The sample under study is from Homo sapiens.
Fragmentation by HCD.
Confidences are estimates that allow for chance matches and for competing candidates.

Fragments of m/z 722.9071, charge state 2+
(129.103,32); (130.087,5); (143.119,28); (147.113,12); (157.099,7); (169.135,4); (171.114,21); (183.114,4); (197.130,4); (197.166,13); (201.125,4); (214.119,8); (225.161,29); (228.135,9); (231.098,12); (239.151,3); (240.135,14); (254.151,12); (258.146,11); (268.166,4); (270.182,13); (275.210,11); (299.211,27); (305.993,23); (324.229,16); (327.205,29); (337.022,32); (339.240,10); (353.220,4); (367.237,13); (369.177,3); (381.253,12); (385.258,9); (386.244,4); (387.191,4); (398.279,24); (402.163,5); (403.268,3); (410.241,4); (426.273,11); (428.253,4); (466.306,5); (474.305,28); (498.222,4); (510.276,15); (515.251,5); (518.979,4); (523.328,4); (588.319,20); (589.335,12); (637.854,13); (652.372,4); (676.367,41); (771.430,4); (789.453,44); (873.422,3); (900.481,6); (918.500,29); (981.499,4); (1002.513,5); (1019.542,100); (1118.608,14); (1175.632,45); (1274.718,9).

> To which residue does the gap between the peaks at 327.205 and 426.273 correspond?
Measured gap 99.068 versus residue mass 99.068: a match to valine (V).

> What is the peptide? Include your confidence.
1) GLVGVTELSDAQKK	99%

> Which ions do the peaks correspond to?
{"1019.54": "y9", "1175.63": "y11", "789.45": "y7", "676.37": "y6", "129.10": "y1-H2O", "327.21": "b4", "918.50": "y8", "474.31": "y4", "143.12": "a2", "299.21": "a4", "398.28": "a5", "171.11": "b2", "588.32": "y11++", "510.28": "y9++", "1118.61": "y10", "240.14": "internal GVT-H2O", "637.85": "y12++", "270.18": "b3", "231.10": "internal TE", "147.11": "y1", "589.34": "y5", "275.21": "y2", "426.27": "b5", "258.15": "internal GVT", "385.26": "y3-H2O", "157.10": "internal VG", "900.48": "y8-H2O", "130.09": "y1-NH3", "402.16": "internal SDAQ", "1002.51": "y9-NH3", "386.24": "y3-NH3", "387.19": "internal GVTE", "201.13": "internal VT", "183.11": "internal VT-H2O", "403.27": "y3"}

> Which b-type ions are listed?
b2, b3, b4 and b5.